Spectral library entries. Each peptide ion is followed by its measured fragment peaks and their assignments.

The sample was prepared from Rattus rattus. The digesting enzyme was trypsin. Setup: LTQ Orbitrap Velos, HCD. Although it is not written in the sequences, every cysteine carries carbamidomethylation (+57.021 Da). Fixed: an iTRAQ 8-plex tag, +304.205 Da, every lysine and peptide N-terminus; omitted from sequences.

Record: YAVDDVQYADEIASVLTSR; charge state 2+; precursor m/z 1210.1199
468.272, 1.000 (b1)
539.309, 0.443 (b2)
440.278, 0.398 (a1)
445.120, 0.312
201.184, 0.276
136.076, 0.255 (immonium Y)
868.432, 0.253 (b5)
175.119, 0.230 (y1)
143.100, 0.180
203.184, 0.172
141.094, 0.172
975.547, 0.171 (y9)
145.102, 0.152
147.109, 0.142
304.226, 0.135
330.129, 0.115 (int(VDD))
511.314, 0.114 (a2)
305.209, 0.111 (intact tag)
245.077, 0.109 (int(DE))
846.504, 0.101 (y8)
638.377, 0.098 (b3)
158.092, 0.097 (y1-NH3)
476.282, 0.089 (y4)
245.125, 0.088 (y2-NH3)
753.404, 0.088 (b4)
219.194, 0.086
733.420, 0.084 (y7)
205.190, 0.082
363.197, 0.082 (y3)
662.385, 0.081 (y6)
187.107, 0.080 (int(SV))
321.127, 0.079
262.151, 0.078 (y2)
139.087, 0.076
350.134, 0.075 (int(YAD))
159.104, 0.070
316.114, 0.067 (int(ADE))
149.116, 0.065
228.135, 0.063 (int(VQ))
383.193, 0.062
346.169, 0.062 (y3-NH3)
401.172, 0.061 (int(AVDD))
429.088, 0.061
161.110, 0.060
610.382, 0.059 (a3)
240.134, 0.058
1095.551, 0.055 (b7)
221.194, 0.055
235.108, 0.053 (int(YA))
163.111, 0.052
112.087, 0.051 (immonium R-NH3)
575.350, 0.048 (y5)
358.161, 0.048 (int(DEI))
461.165, 0.048
967.501, 0.047 (b6)
215.139, 0.046 (int(LT))
429.199, 0.041 (int(VDDV))
292.129, 0.039 (int(QY))
339.137, 0.038
467.271, 0.038
479.176, 0.038 (int(YADE))
459.257, 0.035 (y4-NH3)
343.161, 0.035 (int(DVQ))
157.098, 0.035
ID confidence: secure, 99%

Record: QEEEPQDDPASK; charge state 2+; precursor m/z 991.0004
433.268, 1.000 (b1)
201.184, 0.899
706.437, 0.631 (y4)
691.353, 0.553 (b3)
203.184, 0.532
562.311, 0.491 (b2)
456.173, 0.419 (int(PQDD))
820.397, 0.416 (b4)
219.194, 0.342
445.120, 0.300
205.190, 0.292
538.347, 0.276 (y2)
451.315, 0.262 (y1)
143.101, 0.255
141.094, 0.246
145.107, 0.221
147.109, 0.218
792.402, 0.215 (a4)
534.316, 0.210 (a2)
663.358, 0.204 (a3)
221.194, 0.200
226.119, 0.183
405.274, 0.179 (a1)
341.144, 0.175 (int(PQD))
445.242, 0.174
305.210, 0.167 (intact tag)
139.087, 0.135
439.145, 0.130
402.235, 0.124
344.128, 0.116
444.576, 0.113
161.111, 0.112
223.201, 0.105
149.116, 0.103
159.104, 0.102
302.154, 0.101
320.164, 0.097
163.111, 0.093
322.236, 0.092
241.082, 0.087
256.131, 0.086 (int(PAS))
444.240, 0.081
488.254, 0.081
609.385, 0.078 (y3)
470.243, 0.075
169.097, 0.075
444.911, 0.071
304.227, 0.067
429.088, 0.065
337.151, 0.064
674.329, 0.064 (b3-NH3)
158.118, 0.062
444.723, 0.058
359.120, 0.055 (int(QDD))
157.097, 0.055
438.164, 0.055
129.102, 0.055
373.194, 0.055
165.118, 0.055
233.132, 0.054
300.146, 0.053
188.110, 0.053
215.121, 0.052
209.092, 0.052
ID confidence: secure, 99%

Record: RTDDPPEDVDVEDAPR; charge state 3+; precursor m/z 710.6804
396.710, 1.000 (b4²⁺)
792.413, 0.294 (b4)
339.197, 0.285 (b3²⁺)
343.209, 0.219 (y3)
360.718, 0.157
686.347, 0.110 (y6)
439.182, 0.087 (int(DPPE))
801.375, 0.080 (y7)
445.236, 0.073 (b5²⁺)
615.798, 0.069 (b8²⁺)
387.705, 0.065 (b4-H2O²⁺)
900.443, 0.060 (y8)
653.276, 0.051 (int(PPEDVD))
255.145, 0.050 (y2-NH3)
458.236, 0.046 (y4)
677.386, 0.046 (b3)
1015.469, 0.046 (y9)
175.119, 0.043 (y1)
775.389, 0.042 (b4-NH3)
396.207, 0.042
669.813, 0.040 (y12²⁺)
587.279, 0.040 (y5)
722.846, 0.038 (b10²⁺)
1338.618, 0.037 (y12)
272.172, 0.033 (y2)
444.284, 0.028
445.120, 0.026
774.402, 0.025 (b4-H2O)
342.130, 0.025 (int(PED))
303.204, 0.024
805.433, 0.023
996.416, 0.023
648.314, 0.022
1144.513, 0.022 (y10)
324.156, 0.022 (int(PPE))
290.197, 0.020
347.710, 0.020
231.159, 0.020 (b1²⁺)
650.314, 0.019
1241.566, 0.018 (y11)
187.108, 0.017
646.307, 0.017
621.287, 0.016 (y11²⁺)
660.360, 0.016 (b3-NH3)
720.428, 0.015
404.276, 0.015
791.414, 0.014
652.321, 0.014
712.409, 0.013
558.286, 0.013 (b7²⁺)
195.113, 0.013 (int(PP))
889.466, 0.013 (b5)
556.222, 0.012 (int(PEDVD))
227.103, 0.012 (int(PE))
201.184, 0.011
338.700, 0.010
374.696, 0.010
ID confidence: secure, 99%

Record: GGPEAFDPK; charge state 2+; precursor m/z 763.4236
201.184, 1.000
203.184, 0.578
362.231, 0.533 (b1)
419.253, 0.376 (b2)
445.120, 0.308
205.190, 0.259
645.349, 0.242 (b4)
219.195, 0.231
445.266, 0.231
227.103, 0.227
143.101, 0.195
617.354, 0.187 (a4)
141.094, 0.183
444.924, 0.182
201.107, 0.169
145.102, 0.161
451.313, 0.157 (y1)
548.368, 0.150 (y2)
215.121, 0.136
147.109, 0.131
163.111, 0.130
161.111, 0.129
221.195, 0.121
129.102, 0.118
244.166, 0.117
139.087, 0.114
159.104, 0.111
284.180, 0.109
298.142, 0.105
187.126, 0.099
201.069, 0.097
427.163, 0.095
391.260, 0.088 (a2)
199.110, 0.085
155.082, 0.084
130.087, 0.074
330.185, 0.071
157.098, 0.068
399.171, 0.067
233.132, 0.067
445.186, 0.063
444.763, 0.062
305.211, 0.061 (intact tag)
227.139, 0.061
213.115, 0.060
188.110, 0.058
223.201, 0.058
252.134, 0.055
429.087, 0.051
149.117, 0.051
190.152, 0.049
298.120, 0.049
127.087, 0.047
284.124, 0.046
716.385, 0.046 (b5)
304.227, 0.045
103.088, 0.044
211.108, 0.044
165.118, 0.043
188.153, 0.042
202.090, 0.041
110.071, 0.041
361.231, 0.039
199.063, 0.039
ID confidence: secure, 99%

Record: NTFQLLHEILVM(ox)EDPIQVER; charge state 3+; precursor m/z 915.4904
110.071, 1.000 (immonium H)
741.425, 0.985 (y6)
795.427, 0.592 (b4)
908.512, 0.502 (b5)
1021.596, 0.471 (b6)
644.352, 0.286
175.119, 0.263 (y1)
520.300, 0.217 (b2)
267.109, 0.215 (int(HE))
667.369, 0.208 (b3)
579.830, 0.200 (b7²⁺)
419.253, 0.182 (b1)
339.203, 0.180 (int(PIQ))
380.193, 0.133 (int(LHE))
362.182, 0.116 (int(LHE-H2O))
445.120, 0.103
249.099, 0.090 (int(HE-H2O))
398.217, 0.083
502.289, 0.081 (b2-H2O)
251.150, 0.080 (int(LH))
767.432, 0.078 (a4)
183.149, 0.077 (int(PI-CO))
880.515, 0.077 (a5)
724.401, 0.076 (y6-NH3)
239.114, 0.076 (int(HE-CO))
1068.526, 0.076 (y9-CH4SO)
434.252, 0.075
201.184, 0.074
334.188, 0.069
565.835, 0.065
454.760, 0.061
211.144, 0.055 (int(PI))
1167.601, 0.055 (y10-CH4SO)
639.376, 0.054 (a3)
101.071, 0.054 (immonium Q)
856.450, 0.054 (y7)
438.272, 0.052 (int(PIQV))
993.603, 0.048 (a6)
649.360, 0.047 (b3-H2O)
223.156, 0.043 (int(LH-CO))
203.184, 0.043
700.899, 0.043 (b9²⁺)
1280.685, 0.043 (y11-CH4SO)
684.392, 0.042
630.352, 0.041
403.230, 0.041 (y3)
985.489, 0.040 (y8)
276.134, 0.039 (int(FQ))
492.304, 0.036 (a2)
701.413, 0.036
389.214, 0.036 (int(FQL))
531.292, 0.035 (y4)
493.276, 0.034 (int(LLHE))
147.110, 0.034
794.426, 0.034
325.184, 0.033
907.518, 0.033
778.402, 0.033 (b4-NH3)
476.272, 0.032
304.162, 0.031 (y2)
219.194, 0.031
100.946, 0.030
141.094, 0.030
514.264, 0.030 (y4-NH3)
ID confidence: secure, 99%